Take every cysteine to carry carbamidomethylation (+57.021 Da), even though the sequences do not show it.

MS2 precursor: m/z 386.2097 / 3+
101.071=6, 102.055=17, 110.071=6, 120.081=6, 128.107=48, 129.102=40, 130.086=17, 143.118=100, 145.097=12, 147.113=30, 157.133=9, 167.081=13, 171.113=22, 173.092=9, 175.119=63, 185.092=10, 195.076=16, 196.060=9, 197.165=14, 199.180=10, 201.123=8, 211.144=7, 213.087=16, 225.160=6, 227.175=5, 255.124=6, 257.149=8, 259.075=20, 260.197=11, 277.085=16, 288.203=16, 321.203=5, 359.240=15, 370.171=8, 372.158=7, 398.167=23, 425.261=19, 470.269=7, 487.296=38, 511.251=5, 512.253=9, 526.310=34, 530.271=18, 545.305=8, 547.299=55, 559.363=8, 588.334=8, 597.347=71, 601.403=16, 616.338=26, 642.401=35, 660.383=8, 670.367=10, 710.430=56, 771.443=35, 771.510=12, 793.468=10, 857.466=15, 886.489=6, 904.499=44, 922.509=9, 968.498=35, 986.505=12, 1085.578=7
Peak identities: [(175.119, "y1 +R"), (288.203, "y2 +L"), (425.261, "y3 +H"), (526.310, "y4 +T"), (597.347, "y5 +A"), (710.430, "y6 +I"), (857.466, "y7 +M(ox)"), (986.505, "y8 +E"), (1085.578, "y9 +V"), (171.113, "b2 +AV"), (793.468, "y7-CH4SO"), (922.509, "y8-CH4SO"), (968.498, "y8-H2O"), (143.118, "a2"), (102.055, "E immonium"), (110.071, "H immonium")]
Putative IDs:
1) AVEM(ox)IATHLR: 0.99
Molecular formula: C49H85N15O15S
Intensity explained: 39%
Bond coverage: 9 of 9
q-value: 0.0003
Stretches of unproven order: none

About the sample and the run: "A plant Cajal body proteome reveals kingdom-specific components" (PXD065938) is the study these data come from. organism=Nicotiana benthamiana. Digestion of the proteins employed trypsin. Charge deconvolution was applied to those fragments whose charge was readable.